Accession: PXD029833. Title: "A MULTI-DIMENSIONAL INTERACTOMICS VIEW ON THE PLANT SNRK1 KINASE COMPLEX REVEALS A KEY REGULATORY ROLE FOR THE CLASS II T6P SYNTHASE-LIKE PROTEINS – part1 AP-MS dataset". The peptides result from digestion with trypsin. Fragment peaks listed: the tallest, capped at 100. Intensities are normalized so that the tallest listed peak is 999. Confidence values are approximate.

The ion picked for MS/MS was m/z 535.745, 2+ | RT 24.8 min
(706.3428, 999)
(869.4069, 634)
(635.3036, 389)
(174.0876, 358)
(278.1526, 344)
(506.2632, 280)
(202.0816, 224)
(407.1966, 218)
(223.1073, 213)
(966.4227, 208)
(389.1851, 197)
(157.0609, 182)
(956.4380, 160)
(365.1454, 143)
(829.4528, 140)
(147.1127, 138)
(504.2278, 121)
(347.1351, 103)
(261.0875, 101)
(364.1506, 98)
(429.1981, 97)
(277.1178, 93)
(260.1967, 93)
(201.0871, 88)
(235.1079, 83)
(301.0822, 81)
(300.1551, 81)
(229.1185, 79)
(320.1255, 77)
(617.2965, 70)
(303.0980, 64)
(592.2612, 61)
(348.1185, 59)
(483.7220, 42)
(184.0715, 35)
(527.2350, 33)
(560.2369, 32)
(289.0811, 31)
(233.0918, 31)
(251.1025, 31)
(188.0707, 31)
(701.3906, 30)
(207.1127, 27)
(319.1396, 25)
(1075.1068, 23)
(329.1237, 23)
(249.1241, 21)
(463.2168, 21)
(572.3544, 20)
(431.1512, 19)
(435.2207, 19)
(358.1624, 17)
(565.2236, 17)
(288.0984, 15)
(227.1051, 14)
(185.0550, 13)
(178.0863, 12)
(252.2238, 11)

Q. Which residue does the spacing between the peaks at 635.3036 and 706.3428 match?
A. Gap of 71.0392 observed, consistent with residue mass 71.0371 for alanine (A).

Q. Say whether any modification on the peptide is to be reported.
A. No, none to report.

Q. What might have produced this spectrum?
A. NSYAEVEMK (99%)

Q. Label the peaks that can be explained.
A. 706.34 = y6, 869.41 = y7, 635.30 = y5, 174.09 = a2, 278.15 = y2, 506.26 = y4, 202.08 = b2, 407.20 = y3, 223.11 = SY-CO internal, 389.19 = y3-H2O, 956.44 = y8, 365.15 = b3, 147.11 = y1, 347.14 = b3-H2O, 261.09 = EM internal, 364.15 = YAE internal, 429.20 = AEVE internal, 201.09 = AE internal, 235.11 = YA internal, 300.16 = AEV internal, 229.12 = EV internal, 617.30 = y5-H2O, 348.12 = b3-NH3, 184.07 = b2-H2O, 527.24 = p-NH3²⁺, 233.09 = SY-H2O internal, 251.10 = SY internal, 207.11 = YA-CO internal, 463.22 = YAEV internal, 358.16 = EVE internal, 565.22 = b5, 185.06 = b2-NH3

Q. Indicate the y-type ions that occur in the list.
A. y1, y2, y3, y4, y5, y6, y7 and y8.